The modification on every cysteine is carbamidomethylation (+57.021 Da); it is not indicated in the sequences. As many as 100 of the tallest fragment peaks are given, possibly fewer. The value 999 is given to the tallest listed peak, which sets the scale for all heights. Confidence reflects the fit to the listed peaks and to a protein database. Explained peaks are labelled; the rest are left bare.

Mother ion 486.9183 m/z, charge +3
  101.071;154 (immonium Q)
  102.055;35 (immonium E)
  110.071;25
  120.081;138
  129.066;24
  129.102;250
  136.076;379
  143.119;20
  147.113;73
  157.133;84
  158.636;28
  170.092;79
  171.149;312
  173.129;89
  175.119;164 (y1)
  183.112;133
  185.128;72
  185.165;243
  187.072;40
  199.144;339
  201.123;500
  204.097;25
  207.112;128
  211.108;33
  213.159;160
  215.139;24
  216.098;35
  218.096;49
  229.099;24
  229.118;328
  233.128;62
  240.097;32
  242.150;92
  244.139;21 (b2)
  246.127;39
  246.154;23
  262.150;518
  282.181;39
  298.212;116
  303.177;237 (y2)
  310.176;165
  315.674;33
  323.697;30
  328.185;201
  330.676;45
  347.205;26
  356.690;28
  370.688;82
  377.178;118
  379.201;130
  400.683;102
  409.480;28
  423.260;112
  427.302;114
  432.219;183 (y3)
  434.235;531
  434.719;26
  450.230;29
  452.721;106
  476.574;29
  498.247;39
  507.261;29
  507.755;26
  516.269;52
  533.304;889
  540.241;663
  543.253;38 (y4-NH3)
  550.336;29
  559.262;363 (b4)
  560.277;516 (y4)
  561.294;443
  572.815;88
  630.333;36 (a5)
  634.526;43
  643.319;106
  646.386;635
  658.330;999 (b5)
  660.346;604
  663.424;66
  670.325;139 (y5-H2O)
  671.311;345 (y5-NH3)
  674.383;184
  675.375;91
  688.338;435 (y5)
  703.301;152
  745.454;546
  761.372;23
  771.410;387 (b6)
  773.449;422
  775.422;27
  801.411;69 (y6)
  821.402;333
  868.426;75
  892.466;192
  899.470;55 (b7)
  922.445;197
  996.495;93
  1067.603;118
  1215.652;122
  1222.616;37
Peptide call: SRWEVLQQEQR, high
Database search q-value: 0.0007
Protein: RAB6-interacting golgin (GORAB, Q5T7V8)
Position in protein: 144-154
Organism: Homo sapiens
Precursor neutral mass: 1457.733 Da

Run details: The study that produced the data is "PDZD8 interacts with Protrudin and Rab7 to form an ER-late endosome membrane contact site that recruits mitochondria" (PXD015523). Species: Homo sapiens. Sample details: strain: HCT116; material: cells; treatment: DSP crosslinking; extract: immunoprecipitation, on-bead tryptic digest. Digestion of the proteins employed trypsin. The instrument in this experiment was Q Exactive Plus. Fragment peaks have been charge-reduced to 1+ wherever their charge could be determined.